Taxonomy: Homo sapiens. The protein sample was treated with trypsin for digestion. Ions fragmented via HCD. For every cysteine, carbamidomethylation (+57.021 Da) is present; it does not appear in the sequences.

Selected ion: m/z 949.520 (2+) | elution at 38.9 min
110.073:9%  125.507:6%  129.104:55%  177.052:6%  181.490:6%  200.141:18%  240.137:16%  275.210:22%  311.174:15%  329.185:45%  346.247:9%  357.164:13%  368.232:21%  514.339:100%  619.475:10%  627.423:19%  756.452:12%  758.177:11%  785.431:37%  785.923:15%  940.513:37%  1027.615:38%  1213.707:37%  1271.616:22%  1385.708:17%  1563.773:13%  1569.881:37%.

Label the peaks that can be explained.
y2 +KK = 275.210, y3 +A = 346.247, y5 +PA = 514.339, y6 +L = 627.423, y10 = 1027.615, y11 +W = 1213.707, y14 2+ +PMQ = 785.431, b2 +KA = 200.141, b3 +E = 329.185, b11 = 1271.616, y1-H2O = 129.104, b3-H2O = 311.174, p-H2O 2+ = 940.513, int. PAA = 240.137, int. PMQ = 357.164, int. PAAK = 368.232

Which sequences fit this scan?
KAEPMQWASLELPAAKK
Est. probability: 99%

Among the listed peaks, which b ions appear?
b2, b3 and b11.

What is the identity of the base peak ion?
Peak at m/z 514.339, assigned y5: the last 5 residues (PAAKK), charge 1+.

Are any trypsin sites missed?
Yes: after K1 and K16 (2 in all).

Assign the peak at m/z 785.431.
m/z 785.431, ion y14 2+, the last 14 residues (PMQWASLELPAAKK), charge 2+.